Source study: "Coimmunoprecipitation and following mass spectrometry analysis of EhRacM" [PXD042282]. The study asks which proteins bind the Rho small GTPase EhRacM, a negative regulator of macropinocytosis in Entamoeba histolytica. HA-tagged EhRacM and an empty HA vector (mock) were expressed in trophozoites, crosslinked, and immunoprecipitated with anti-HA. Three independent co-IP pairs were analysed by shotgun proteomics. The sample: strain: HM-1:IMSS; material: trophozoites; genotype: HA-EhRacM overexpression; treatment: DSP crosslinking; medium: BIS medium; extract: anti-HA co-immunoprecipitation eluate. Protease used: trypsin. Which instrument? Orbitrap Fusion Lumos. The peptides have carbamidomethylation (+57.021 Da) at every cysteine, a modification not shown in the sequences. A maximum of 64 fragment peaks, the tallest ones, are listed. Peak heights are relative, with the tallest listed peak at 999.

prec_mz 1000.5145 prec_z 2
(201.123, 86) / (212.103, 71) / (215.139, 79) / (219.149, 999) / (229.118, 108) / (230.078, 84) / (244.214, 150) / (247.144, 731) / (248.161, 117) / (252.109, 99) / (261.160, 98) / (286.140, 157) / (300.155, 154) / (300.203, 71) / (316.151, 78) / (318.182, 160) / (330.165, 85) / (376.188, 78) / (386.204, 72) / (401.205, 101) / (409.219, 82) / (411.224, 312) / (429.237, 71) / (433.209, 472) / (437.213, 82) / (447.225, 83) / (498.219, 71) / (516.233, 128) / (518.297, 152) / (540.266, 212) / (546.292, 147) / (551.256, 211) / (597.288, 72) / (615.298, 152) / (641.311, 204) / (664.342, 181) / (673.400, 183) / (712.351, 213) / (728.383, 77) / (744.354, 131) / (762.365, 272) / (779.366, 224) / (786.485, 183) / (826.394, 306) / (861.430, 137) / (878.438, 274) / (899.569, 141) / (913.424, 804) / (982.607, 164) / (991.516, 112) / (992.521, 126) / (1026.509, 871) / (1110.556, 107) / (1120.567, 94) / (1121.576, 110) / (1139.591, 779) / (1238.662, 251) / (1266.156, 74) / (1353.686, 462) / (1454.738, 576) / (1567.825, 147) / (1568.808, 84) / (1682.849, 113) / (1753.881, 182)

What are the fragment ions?
y_2 = 248.161 | y_3 = 411.224 | y_4 = 540.266 | y_5 = 641.311 | y_6 = 712.351 | y_7 = 826.394 | y_8 = 913.424 | y_9 = 1026.509 | y_10 = 1139.591 | y_11 = 1238.662 | y_12 = 1353.686 | y_13 = 1454.738 | y_14 = 1567.825 | y_15 = 1682.849 | y_16 = 1753.881 | b_2 = 247.144 | b_3 = 318.182 | b_4 = 433.209 | b_5 = 546.292 | b_7 = 762.365 | b_8 = 861.430 | y_10-18 = 1121.576 | b_7-18 = 744.354 | a_2 = 219.149 | a_5 = 518.297 | precursor-18^2+ = 991.516 | int. LS = 201.123 | int. LT = 215.139 | int. DL = 229.118 | int. VAD = 286.140 | int. ADL = 300.155 | int. TDV = 316.151 | int. DLT = 330.165 | int. LSNA = 386.204 | int. ADLT = 401.205 | int. LTDV = 429.237

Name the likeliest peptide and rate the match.
1. FVADLTDVILSNATEYTK (prob. 0.99)

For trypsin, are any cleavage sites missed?
There are none.

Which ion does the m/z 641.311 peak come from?
m/z: 641.311 | Ion: y_5 | Description: the last 5 residues (TEYTK), charge 1+